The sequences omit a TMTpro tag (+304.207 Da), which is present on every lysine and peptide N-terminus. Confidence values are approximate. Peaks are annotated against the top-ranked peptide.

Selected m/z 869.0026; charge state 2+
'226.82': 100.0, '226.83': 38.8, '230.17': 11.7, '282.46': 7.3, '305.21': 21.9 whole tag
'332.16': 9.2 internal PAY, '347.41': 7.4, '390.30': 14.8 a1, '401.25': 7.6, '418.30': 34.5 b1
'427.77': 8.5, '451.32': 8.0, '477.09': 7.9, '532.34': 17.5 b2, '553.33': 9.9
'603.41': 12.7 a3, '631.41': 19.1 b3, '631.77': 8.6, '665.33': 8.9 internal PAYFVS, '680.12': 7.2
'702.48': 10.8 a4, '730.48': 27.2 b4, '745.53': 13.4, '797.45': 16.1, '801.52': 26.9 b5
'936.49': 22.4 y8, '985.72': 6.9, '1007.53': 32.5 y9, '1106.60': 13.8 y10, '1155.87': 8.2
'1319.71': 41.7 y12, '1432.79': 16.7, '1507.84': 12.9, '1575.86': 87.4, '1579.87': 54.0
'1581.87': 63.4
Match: INVVAPAYFVSPR
Estimated confidence: probable
Runners-up: nothing close
Mods: only the fixed ones; Elemental formula: C76[13C]7H130N18[15N]2O20; Calculated monoisotopic mass: 1735.9946 Da; Precursor mass error: -2.3 ppm; Matched intensity: 38%; Bond coverage: 5 of 12; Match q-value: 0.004; Source protein: Uncharacterized protein (Bd3026, Q6MIW9); Location: 1438-1450; Measured neutral mass: 1735.991 Da; Order taken from the database: P6-R13

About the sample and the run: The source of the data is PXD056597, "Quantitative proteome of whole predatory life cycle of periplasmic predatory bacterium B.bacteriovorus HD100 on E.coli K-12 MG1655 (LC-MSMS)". Origin (species): Bdellovibrio bacteriovorus HD100. Sample conditions: strain: HD100 and K-12 MG1655; material: cell pellet; genotype: wild type; medium: Ca/HEPES buffer. Peptides were generated by digestion with trypsin. The experiment used Orbitrap Fusion Lumos as its mass spectrometer.